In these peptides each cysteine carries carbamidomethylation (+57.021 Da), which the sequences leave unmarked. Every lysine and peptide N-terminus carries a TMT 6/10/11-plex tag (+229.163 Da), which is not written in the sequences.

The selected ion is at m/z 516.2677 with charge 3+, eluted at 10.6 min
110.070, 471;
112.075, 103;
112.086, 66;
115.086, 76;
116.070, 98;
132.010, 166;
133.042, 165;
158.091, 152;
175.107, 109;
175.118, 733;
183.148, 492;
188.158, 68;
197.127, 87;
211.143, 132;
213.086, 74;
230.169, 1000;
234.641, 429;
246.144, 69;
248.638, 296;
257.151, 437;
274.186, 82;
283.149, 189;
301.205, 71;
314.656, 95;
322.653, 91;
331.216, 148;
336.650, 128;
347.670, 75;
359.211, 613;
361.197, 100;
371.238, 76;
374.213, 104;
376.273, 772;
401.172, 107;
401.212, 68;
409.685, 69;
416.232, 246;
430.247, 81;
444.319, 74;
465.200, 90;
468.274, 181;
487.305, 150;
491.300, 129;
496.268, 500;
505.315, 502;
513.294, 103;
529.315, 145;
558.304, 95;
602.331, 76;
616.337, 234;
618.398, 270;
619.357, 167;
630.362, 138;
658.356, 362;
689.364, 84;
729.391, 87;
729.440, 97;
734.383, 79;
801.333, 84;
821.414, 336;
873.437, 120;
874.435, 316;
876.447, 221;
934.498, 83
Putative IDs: {"EH(ox)CEQLEK": "30%", "other": "70%"}
Neutral mass: 1545.781 Da
Marked peaks: y1 +K (376.273); y2 +E (505.315); y3 +L (618.398); b1 +E (359.211); b3^2+ +H(ox)C (336.650); b4 +E (801.333); b4^2+ (401.172); b5^2+ +Q (465.200); y2-H2O (487.305); a1 (331.216); H immonium (110.070); C(cam) immonium (133.042); cleaved tag (230.169)

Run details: Protein cleavage by trypsin. Fragmentation by HCD.